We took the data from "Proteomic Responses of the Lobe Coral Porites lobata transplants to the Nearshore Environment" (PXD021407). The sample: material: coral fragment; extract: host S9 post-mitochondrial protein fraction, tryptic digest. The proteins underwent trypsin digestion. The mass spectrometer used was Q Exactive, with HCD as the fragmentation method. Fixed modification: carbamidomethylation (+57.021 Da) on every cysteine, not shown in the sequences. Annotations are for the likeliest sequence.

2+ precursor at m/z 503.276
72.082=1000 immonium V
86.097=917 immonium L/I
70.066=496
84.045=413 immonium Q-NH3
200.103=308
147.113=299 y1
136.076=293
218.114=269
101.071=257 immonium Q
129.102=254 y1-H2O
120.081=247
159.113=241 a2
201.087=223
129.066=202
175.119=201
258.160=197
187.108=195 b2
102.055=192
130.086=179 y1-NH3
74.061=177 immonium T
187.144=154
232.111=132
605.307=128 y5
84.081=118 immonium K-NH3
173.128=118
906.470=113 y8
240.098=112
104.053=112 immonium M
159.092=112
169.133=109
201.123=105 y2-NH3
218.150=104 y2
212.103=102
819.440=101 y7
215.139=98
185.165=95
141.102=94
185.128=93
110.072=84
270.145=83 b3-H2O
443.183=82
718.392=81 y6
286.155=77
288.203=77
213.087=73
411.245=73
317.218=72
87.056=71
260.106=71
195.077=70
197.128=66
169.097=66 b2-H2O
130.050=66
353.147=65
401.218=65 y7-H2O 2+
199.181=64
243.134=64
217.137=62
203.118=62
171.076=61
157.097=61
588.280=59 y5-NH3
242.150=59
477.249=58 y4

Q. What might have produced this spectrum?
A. VSTLQQMAK [almost certain, 99%]